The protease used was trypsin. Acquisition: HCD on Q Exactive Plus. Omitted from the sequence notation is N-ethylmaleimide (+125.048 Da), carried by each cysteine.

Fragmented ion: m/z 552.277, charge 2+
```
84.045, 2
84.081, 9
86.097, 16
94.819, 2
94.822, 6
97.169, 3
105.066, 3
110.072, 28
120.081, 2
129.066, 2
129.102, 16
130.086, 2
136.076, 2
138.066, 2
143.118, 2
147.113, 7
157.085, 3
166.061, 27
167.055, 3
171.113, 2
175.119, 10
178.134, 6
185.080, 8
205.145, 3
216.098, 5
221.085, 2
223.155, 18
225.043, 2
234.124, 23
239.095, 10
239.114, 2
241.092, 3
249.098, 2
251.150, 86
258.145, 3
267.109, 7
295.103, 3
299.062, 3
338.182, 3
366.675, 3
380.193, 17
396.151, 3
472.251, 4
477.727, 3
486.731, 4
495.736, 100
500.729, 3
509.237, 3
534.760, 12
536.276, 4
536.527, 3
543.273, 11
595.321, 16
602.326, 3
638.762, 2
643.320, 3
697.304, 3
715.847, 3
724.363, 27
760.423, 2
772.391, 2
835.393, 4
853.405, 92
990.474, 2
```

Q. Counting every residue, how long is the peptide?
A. It contains 9 residues.

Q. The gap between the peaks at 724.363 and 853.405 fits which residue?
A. Between the peaks lies a gap of 129.042, matching glutamate (E), for which the residue mass is 129.043.

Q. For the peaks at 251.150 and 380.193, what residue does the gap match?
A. The peaks are 129.043 apart, matching glutamate (E) with residue mass 129.043.

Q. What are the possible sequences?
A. LHEEGSIYR
Posterior probability: 99%
Other candidates: none in contention

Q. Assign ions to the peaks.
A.
* 175.119 = y1
* 338.182 = y2
* 595.321 = y5
* 724.363 = y6
* 853.405 = y7
* 495.736 = y8²⁺
* 251.150 = b2
* 380.193 = b3
* 509.237 = b4
* 835.393 = y7-H2O
* 486.731 = y8-H2O²⁺
* 223.155 = a2
* 543.273 = prec-H2O²⁺
* 239.114 = internal-HE-CO
* 249.098 = internal-HE-H2O
* 258.145 = internal-GSI
* 267.109 = internal-HE
* 396.151 = internal-HEE
* 84.045 = imm. E-H2O
* 86.097 = imm. L/I
* 110.072 = imm. H
* 136.076 = imm. Y

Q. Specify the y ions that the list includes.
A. y1, y2, y5, y6, y7 and y8.

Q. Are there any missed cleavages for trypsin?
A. None.

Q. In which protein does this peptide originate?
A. Valine--tRNA ligase (ValRS, A0A0B4KF06), residues 256 to 264 (other genes whose proteins hold it: 1).

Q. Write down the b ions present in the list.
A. b2, b3 and b4.